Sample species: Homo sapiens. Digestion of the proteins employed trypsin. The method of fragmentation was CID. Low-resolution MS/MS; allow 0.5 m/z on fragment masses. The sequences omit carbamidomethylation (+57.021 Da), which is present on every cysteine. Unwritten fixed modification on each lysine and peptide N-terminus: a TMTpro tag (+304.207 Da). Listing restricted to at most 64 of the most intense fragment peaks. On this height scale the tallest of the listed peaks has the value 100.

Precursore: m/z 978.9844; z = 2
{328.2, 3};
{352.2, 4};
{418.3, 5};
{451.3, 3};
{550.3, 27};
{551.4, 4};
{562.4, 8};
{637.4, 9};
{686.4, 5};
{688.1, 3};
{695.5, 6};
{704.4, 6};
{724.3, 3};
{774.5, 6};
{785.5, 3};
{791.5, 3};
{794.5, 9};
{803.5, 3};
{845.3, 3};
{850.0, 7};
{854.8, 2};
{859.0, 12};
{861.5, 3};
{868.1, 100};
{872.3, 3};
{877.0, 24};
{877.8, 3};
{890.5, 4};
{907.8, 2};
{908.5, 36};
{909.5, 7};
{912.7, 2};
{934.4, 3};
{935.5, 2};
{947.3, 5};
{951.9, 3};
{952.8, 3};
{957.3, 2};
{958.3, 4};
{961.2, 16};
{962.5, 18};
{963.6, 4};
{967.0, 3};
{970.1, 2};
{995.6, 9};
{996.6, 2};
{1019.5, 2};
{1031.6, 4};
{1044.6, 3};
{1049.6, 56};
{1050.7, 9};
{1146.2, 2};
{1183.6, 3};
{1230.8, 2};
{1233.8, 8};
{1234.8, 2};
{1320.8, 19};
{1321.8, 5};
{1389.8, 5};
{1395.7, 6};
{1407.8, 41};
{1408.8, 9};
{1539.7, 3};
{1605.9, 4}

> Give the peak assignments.
352.2  y2
418.3  b1
550.3  y4
551.4  y4 M+1
562.4  b3
637.4  y5
724.3  y6
774.5  b5
794.5  y7-17
861.5  b6
890.5  y8-18
908.5  y8
909.5  y8 M+1
962.5  b7
963.6  b7 M+1
970.1  prec-18^2
995.6  y9
996.6  y9 M+1
1031.6  b8-18
1049.6  b8
1050.7  b8 M+1
1183.6  y11
1233.8  b10
1234.8  b10 M+1
1320.8  b11
1321.8  b11 M+1
1389.8  b12-18
1395.7  y13
1407.8  b12
1408.8  b12 M+1
1539.7  y15
1605.9  b14

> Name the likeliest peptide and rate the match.
LGSPDSTSPSSSPTFW
Estimated confidence: confident
Alternative assignments: none found

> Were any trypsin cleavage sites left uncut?
Missed cleavages: none.